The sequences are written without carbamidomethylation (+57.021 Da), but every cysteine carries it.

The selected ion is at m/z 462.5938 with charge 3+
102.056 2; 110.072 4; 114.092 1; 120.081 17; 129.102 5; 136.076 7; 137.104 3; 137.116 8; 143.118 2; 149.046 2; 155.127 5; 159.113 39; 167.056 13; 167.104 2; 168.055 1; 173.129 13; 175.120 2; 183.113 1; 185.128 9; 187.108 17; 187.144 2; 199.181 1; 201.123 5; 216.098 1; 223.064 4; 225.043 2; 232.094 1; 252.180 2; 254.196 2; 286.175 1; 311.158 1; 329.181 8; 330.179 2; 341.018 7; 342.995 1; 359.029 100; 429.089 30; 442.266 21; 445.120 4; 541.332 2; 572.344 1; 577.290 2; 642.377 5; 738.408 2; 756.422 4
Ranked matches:
#1 SVVSGSINTVLGSR[Label:13C(6)15N(4)], firm, 99%
Theoretical neutral mass: 1384.7550 Da
Error: +3.3 ppm
Share of listed intensity explained: 30%
Bond coverage: 8 of 13
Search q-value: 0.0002
Measured neutral mass: 1384.760 Da
Order not fixed by the main ion series: S1-V2, S4-I7, G12-S13
Fragment assignments: y1 +R[Label:13C(6)15N(4)] at 185.128; y3 +GS at 329.181; y4 +L at 442.266; y5 +V at 541.332; y6 +T at 642.377; y7 +N at 756.422; b2 +SV at 187.108; b3 +V at 286.175; y7-H2O at 738.408; a2 at 159.113; SGS internal at 232.094

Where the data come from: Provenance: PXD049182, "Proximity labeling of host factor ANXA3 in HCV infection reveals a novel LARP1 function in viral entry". The sample: organism: Homo sapiens; hepatitis C virus; strain: Huh7.5; material: cell lysate streptavidin pull-down; extract: biotinylated proteins, streptavidin enrichment, in-gel trypsin digest. Cleavage enzyme: trypsin. Acquisition: HCD on Q Exactive.